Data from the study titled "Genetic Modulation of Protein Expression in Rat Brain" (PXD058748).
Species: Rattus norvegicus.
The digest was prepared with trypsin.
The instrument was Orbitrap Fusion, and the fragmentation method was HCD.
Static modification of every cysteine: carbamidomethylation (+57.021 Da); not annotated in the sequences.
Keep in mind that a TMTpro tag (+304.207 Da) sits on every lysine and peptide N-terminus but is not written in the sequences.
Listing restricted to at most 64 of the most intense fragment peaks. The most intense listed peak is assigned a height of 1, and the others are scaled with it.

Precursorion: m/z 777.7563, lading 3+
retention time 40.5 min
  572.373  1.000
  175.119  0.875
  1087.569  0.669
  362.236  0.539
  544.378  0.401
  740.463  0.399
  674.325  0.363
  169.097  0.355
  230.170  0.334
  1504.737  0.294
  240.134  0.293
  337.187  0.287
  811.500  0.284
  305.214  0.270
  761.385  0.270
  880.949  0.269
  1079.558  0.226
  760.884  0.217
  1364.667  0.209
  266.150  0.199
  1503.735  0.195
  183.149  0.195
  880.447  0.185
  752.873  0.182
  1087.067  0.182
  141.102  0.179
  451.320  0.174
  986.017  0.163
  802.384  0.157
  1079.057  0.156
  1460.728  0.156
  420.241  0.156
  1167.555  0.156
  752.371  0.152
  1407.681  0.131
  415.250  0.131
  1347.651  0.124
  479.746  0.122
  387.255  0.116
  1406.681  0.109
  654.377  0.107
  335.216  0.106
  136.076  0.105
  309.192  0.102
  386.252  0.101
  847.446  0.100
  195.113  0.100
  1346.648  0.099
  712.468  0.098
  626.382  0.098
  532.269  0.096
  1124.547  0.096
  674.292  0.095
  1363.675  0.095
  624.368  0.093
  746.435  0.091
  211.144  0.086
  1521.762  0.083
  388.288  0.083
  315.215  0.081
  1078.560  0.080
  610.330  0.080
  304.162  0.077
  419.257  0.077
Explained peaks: y1 at 175.119, y2 at 304.162, y5 at 674.325, y6 at 802.384, y7++ at 479.746, y13++ at 760.884, y16++ at 880.447, b1 at 362.236, b3 at 572.373, b5 at 740.463, b6 at 811.500, y9-NH3 at 1167.555, y12-NH3 at 1406.681, y13-NH3 at 1503.735, y13-NH3++ at 752.371, a3 at 544.378, a5 at 712.468, int PA-CO at 141.102, int PA at 169.097, int PL-CO at 183.149, int PP at 195.113, int PL at 211.144, int PAA at 240.134, int APP at 266.150, int PAAP at 337.187, tag ion at 305.214, y13-NH3++ 13C at 752.873, y13++ 13C at 761.385, y16++ 13C at 880.949, y12-NH3 13C at 1407.681, y13-NH3 13C at 1504.737
Rank 1: GPLPAAPPAAPERQPSWER, confident
PTMs: only the fixed ones; Molecular formula: C99[13C]7H164N28[15N]2O29; Monoisotopic mass: 2330.2456 Da; Cleavages seen: 9 of 18; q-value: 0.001; Source protein: Reticulon-4 (Rtn4, Q9JK11); Protein positions: 92-110